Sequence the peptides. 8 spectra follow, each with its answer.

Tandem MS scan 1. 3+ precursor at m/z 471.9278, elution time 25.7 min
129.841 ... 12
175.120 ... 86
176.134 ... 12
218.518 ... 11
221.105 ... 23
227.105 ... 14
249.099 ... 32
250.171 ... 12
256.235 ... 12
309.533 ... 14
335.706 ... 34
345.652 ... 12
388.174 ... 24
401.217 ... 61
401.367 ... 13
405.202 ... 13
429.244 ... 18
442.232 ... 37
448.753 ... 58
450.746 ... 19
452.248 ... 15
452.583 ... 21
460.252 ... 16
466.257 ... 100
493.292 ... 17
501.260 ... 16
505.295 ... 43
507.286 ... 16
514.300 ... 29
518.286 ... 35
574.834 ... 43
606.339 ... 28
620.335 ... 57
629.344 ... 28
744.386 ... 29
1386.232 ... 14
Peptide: [-17.0265]-QHRLPERLPER [0.99]
Modifications: cyclisation to pyroglutamate on the N-terminus; Protein: Ankyrin repeat domain-containing protein 17 isoform X1 (LOC113496677, A0A7E5VUF2); Taxon: Trichoplusia ni
Assigned peaks:
| m/z | ion |
|---|---|
| 175.120 | y1+ +R |
| 401.217 | y3+ +PE |
| 514.300 | y4+ +L |
| 335.706 | y5++ +R |
| 448.753 | y7++ +PE |
| 505.295 | y8++ +L |
| 249.099 | b2+ +[-17.0265]-QH |
| 405.202 | b3+ +R |
| 518.286 | b4+ +L |
| 744.386 | b6+ +PE |
| 450.746 | b7++ +R |
| 507.286 | b8++ +L |
| 620.335 | b10++ +PE |
| 574.834 | y9-NH3++ |
| 388.174 | b3-NH3+ |
| 501.260 | b4-NH3+ |
| 442.232 | b7-NH3++ |
| 221.105 | a2+ |
| 466.257 | p-NH3+++ |
| 227.105 | int PE |

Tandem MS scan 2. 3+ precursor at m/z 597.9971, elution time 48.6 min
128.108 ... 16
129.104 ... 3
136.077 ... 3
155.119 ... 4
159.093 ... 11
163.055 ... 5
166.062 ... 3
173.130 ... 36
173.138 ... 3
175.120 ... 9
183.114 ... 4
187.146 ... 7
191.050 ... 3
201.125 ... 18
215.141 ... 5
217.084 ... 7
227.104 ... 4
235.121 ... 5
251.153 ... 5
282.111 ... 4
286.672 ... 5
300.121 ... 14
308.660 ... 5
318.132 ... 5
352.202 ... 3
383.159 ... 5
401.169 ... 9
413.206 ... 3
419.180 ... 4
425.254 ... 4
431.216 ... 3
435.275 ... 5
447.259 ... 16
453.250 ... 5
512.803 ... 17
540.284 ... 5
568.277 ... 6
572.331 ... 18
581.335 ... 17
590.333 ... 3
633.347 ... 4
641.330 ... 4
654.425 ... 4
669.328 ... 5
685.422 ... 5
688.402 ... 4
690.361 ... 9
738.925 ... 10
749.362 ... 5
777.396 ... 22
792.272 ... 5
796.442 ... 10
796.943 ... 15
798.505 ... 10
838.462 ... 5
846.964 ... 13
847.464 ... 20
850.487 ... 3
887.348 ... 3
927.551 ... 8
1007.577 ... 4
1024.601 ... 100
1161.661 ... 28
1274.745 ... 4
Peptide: VTDTTIHPELLHFIR [0.99]
Modifications: none; Protein: Trafficking protein particle complex subunit 11 (LOC113505279, A0A7E5WSD9); Taxon: Trichoplusia ni
Assigned peaks:
| m/z | ion |
|---|---|
| 175.120 | y1+ +R |
| 435.275 | y3+ +FI |
| 572.331 | y4+ +H |
| 286.672 | y4++ |
| 685.422 | y5+ +L |
| 798.505 | y6+ +L |
| 927.551 | y7+ +E |
| 1024.601 | y8+ +P |
| 512.803 | y8++ |
| 1161.661 | y9+ +H |
| 581.335 | y9++ |
| 1274.745 | y10+ +I |
| 688.402 | y11++ +T |
| 738.925 | y12++ +T |
| 796.442 | y13++ +D |
| 846.964 | y14++ +T |
| 201.125 | b2+ +VT |
| 1007.577 | y8-NH3+ |
| 183.114 | b2-H2O+ |
| 173.130 | a2+ |
| 187.146 | int TI-CO |
| 215.141 | int TI |
| 217.084 | int TD |
| 227.104 | int PE |
| 235.121 | int HP |
| 251.153 | int IH |
| 300.121 | int TDT-H2O |
| 318.132 | int TDT |
| 352.202 | int TIH |
| 419.180 | int TDTT |
| 431.216 | int DTTI |
| 453.250 | int TTIH |
| 590.333 | int PELLH |
| 796.943 | y13++ isotope |
| 847.464 | y14++ isotope |

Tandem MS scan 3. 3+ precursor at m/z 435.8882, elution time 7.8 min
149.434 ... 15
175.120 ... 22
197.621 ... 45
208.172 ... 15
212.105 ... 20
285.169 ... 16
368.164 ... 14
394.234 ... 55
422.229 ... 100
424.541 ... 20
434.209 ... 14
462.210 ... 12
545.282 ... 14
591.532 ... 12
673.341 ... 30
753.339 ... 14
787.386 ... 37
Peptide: RQHPNQQQNR [0.99]
Modifications: none; Protein: Uncharacterized protein LOC113493678 isoform X1 (LOC113493678, A0A7E5VGM4); Taxon: Trichoplusia ni
Assigned peaks:
| m/z | ion |
|---|---|
| 175.120 | y1+ +R |
| 545.282 | y4+ +QQN |
| 673.341 | y5+ +Q |
| 787.386 | y6+ +N |
| 285.169 | b2+ +RQ |
| 422.229 | b3+ +H |
| 434.209 | y7-NH3++ |
| 394.234 | a3+ |
| 212.105 | int PN |

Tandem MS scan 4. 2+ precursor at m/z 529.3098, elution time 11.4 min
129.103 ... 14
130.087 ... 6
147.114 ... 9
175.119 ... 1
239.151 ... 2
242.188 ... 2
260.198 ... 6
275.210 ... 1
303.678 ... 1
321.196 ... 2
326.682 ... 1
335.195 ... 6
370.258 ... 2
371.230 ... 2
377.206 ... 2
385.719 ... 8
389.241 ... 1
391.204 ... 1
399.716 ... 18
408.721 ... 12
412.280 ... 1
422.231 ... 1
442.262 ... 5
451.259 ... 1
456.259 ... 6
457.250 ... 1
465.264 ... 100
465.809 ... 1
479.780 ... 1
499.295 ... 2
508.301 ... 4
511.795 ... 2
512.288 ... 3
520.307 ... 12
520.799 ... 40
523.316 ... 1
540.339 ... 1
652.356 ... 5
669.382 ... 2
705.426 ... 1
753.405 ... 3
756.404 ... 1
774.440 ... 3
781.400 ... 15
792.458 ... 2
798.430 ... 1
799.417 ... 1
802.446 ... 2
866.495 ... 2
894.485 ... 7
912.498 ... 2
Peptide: VRRQEELK [0.99]
Modifications: none; Protein: 40S ribosomal protein S6 (LOC113503306, A0A7E5WJQ8); Taxon: Trichoplusia ni
Assigned peaks:
| m/z | ion |
|---|---|
| 147.114 | y1+ +K |
| 260.198 | y2+ +L |
| 389.241 | y3+ +E |
| 802.446 | y6+ +RQE |
| 479.780 | y7++ +R |
| 412.280 | b3+ +VRR |
| 540.339 | b4+ +Q |
| 669.382 | b5+ +E |
| 335.195 | b5++ |
| 798.430 | b6+ +E |
| 399.716 | b6++ |
| 456.259 | b7++ +L |
| 129.103 | y1-H2O+ |
| 130.087 | y1-NH3+ |
| 242.188 | y2-H2O+ |
| 371.230 | y3-H2O+ |
| 239.151 | b2-NH3+ |
| 523.316 | b4-NH3+ |
| 652.356 | b5-NH3+ |
| 326.682 | b5-NH3++ |
| 781.400 | b6-NH3+ |
| 391.204 | b6-NH3++ |
| 894.485 | b7-NH3+ |
| 520.307 | p-H2O++ |
| 520.799 | p-NH3++ |

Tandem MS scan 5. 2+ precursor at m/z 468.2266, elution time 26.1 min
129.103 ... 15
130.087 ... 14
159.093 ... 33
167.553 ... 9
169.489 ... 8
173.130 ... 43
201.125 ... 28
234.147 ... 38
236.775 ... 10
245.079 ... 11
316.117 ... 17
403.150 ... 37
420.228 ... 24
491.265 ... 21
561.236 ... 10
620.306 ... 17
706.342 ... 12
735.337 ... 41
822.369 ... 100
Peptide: LSDEAWSK [0.99]
Modifications: none; Protein: Ferritin light chain (Fer2LCH, A0A7E5WUT2); Taxon: Trichoplusia ni
Assigned peaks:
| m/z | ion |
|---|---|
| 234.147 | y2+ +SK |
| 420.228 | y3+ +W |
| 491.265 | y4+ +A |
| 620.306 | y5+ +E |
| 735.337 | y6+ +D |
| 822.369 | y7+ +S |
| 201.125 | b2+ +LS |
| 129.103 | y1-H2O+ |
| 130.087 | y1-NH3+ |
| 173.130 | a2+ |
| 245.079 | int DE |
| 316.117 | int DEA |
| 403.150 | int SDEA |
| 159.093 | Imm-W |

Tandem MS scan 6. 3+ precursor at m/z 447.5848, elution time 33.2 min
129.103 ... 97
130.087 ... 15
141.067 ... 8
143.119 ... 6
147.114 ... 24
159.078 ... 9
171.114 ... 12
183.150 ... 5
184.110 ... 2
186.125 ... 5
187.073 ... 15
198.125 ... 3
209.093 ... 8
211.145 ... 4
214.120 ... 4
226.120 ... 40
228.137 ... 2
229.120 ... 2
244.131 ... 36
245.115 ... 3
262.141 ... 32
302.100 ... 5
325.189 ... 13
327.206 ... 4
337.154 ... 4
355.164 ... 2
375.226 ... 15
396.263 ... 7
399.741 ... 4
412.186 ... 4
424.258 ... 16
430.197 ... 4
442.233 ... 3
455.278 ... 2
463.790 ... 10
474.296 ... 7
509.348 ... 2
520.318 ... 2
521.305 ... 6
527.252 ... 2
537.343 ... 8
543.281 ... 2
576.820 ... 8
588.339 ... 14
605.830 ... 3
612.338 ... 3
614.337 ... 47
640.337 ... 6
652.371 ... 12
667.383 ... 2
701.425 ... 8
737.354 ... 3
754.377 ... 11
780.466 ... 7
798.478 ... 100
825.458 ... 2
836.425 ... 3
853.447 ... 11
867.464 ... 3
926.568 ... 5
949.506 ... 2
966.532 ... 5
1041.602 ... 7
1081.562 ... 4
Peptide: IGEDKPINVLDK [0.99]
Modifications: none; Protein: PHD finger protein 14 isoform X1 (LOC113500783, A0A7E5WAL0); Taxon: Trichoplusia ni
Assigned peaks:
| m/z | ion |
|---|---|
| 147.114 | y1+ +K |
| 262.141 | y2+ +D |
| 375.226 | y3+ +L |
| 474.296 | y4+ +V |
| 588.339 | y5+ +N |
| 701.425 | y6+ +I |
| 798.478 | y7+ +P |
| 399.741 | y7++ |
| 926.568 | y8+ +K |
| 463.790 | y8++ |
| 1041.602 | y9+ +D |
| 521.305 | y9++ |
| 614.337 | y11++ +GE |
| 171.114 | b2+ +IG |
| 543.281 | b5+ +EDK |
| 640.337 | b6+ +P |
| 867.464 | b8+ +IN |
| 966.532 | b9+ +V |
| 129.103 | y1-H2O+ |
| 130.087 | y1-NH3+ |
| 244.131 | y2-H2O+ |
| 245.115 | y2-NH3+ |
| 780.466 | y7-H2O+ |
| 455.278 | y8-NH3++ |
| 576.820 | y10-H2O++ |
| 605.830 | y11-NH3++ |
| 949.506 | b9-NH3+ |
| 143.119 | a2+ |
| 612.338 | a6+ |
| 159.078 | int GE-CO |
| 183.150 | int PI-CO |
| 186.125 | int NV-CO |
| 187.073 | int GE |
| 211.145 | int PI |
| 214.120 | int NV |
| 228.137 | int IN |
| 229.120 | int LD |
| 302.100 | int GED |
| 325.189 | int PIN |
| 327.206 | int INV |
| 424.258 | int PINV |
| 430.197 | int GEDK |
| 442.233 | int NVLD |
| 537.343 | int PINVL |
| 652.371 | int PINVLD |

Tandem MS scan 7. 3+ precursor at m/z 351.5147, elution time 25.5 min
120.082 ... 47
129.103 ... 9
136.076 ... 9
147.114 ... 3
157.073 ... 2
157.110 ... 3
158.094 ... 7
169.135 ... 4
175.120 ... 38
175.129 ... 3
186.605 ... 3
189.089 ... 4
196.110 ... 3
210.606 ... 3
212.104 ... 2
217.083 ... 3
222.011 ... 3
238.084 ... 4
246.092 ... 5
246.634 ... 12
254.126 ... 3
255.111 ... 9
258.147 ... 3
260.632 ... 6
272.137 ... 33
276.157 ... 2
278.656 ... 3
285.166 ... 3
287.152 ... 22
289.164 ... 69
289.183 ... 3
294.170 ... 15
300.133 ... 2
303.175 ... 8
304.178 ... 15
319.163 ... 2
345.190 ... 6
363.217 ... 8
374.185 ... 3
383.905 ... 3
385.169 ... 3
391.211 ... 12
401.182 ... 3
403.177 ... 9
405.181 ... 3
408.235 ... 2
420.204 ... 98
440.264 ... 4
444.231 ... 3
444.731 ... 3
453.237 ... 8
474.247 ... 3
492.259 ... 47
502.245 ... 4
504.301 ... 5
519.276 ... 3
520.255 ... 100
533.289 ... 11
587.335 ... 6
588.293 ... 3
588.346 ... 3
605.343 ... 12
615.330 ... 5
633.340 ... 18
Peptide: FRSELMNR [0.99]
Modifications: none
Assigned peaks:
| m/z | ion |
|---|---|
| 175.120 | y1+ +R |
| 289.164 | y2+ +N |
| 420.204 | y3+ +M |
| 210.606 | y3++ |
| 533.289 | y4+ +L |
| 453.237 | y7++ +RSE |
| 304.178 | b2+ +FR |
| 391.211 | b3+ +S |
| 196.110 | b3++ |
| 520.255 | b4+ +E |
| 260.632 | b4++ |
| 633.340 | b5+ +L |
| 157.110 | y1-H2O+ |
| 158.094 | y1-NH3+ |
| 272.137 | y2-NH3+ |
| 403.177 | y3-NH3+ |
| 444.231 | y7-H2O++ |
| 287.152 | b2-NH3+ |
| 374.185 | b3-NH3+ |
| 502.245 | b4-H2O+ |
| 615.330 | b5-H2O+ |
| 363.217 | a3+ |
| 492.259 | a4+ |
| 605.343 | a5+ |
| 189.089 | int SE-CO |
| 217.083 | int SE |
| 246.092 | int MN |
| 120.082 | Imm-F |
| 444.731 | y7-H2O++ isotope |

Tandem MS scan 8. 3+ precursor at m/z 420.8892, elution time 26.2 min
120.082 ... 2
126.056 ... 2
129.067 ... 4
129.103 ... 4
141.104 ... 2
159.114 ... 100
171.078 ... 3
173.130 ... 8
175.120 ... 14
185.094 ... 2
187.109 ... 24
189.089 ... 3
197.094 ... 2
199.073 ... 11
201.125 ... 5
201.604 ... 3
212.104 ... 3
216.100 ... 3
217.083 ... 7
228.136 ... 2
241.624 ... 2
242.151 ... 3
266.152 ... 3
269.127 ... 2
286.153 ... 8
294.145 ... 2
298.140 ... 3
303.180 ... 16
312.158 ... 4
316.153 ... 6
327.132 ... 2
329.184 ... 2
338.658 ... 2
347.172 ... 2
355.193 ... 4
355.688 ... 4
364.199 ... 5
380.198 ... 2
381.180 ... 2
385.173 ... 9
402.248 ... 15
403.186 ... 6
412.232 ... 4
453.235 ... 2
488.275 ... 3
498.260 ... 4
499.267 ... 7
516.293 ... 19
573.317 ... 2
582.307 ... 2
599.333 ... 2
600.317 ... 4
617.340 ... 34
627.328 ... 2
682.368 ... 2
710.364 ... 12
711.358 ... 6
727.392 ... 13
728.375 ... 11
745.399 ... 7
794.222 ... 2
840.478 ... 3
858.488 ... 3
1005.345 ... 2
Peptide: SVESLQTNVQR [0.99]
Modifications: none; Protein: 60S ribosomal protein L13 (LOC113497028, A0A7E5VV98); Taxon: Trichoplusia ni
Assigned peaks:
| m/z | ion |
|---|---|
| 175.120 | y1+ +R |
| 303.180 | y2+ +Q |
| 402.248 | y3+ +V |
| 516.293 | y4+ +N |
| 617.340 | y5+ +T |
| 745.399 | y6+ +Q |
| 858.488 | y7+ +L |
| 187.109 | b2+ +SV |
| 316.153 | b3+ +E |
| 403.186 | b4+ +S |
| 286.153 | y2-NH3+ |
| 499.267 | y4-NH3+ |
| 599.333 | y5-H2O+ |
| 600.317 | y5-NH3+ |
| 727.392 | y6-H2O+ |
| 728.375 | y6-NH3+ |
| 364.199 | y6-H2O++ |
| 840.478 | y7-H2O+ |
| 298.140 | b3-H2O+ |
| 385.173 | b4-H2O+ |
| 498.260 | b5-H2O+ |
| 159.114 | a2+ |
| 173.130 | int SL-CO |
| 189.089 | int ES-CO |
| 199.073 | int ES-H2O |
| 201.125 | int SL |
| 216.100 | int TN |
| 217.083 | int ES |
| 228.136 | int VQ |
| 242.151 | int LQ |
| 329.184 | int SLQ |

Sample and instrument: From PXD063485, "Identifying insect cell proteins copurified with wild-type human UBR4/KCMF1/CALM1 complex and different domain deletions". This sample is of Trichoplusia ni origin. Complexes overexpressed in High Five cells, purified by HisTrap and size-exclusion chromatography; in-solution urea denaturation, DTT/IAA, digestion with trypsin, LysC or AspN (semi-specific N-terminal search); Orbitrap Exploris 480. Experimental condition: strain: High Five cells; material: purified recombinant human UBR4/KCMF1/CALM1 complex with copurified insect proteins; extract: HisTrap affinity and size-exclusion purification. Cleaved with trypsin. The instrument was Orbitrap Exploris 480, and the fragmentation method was HCD.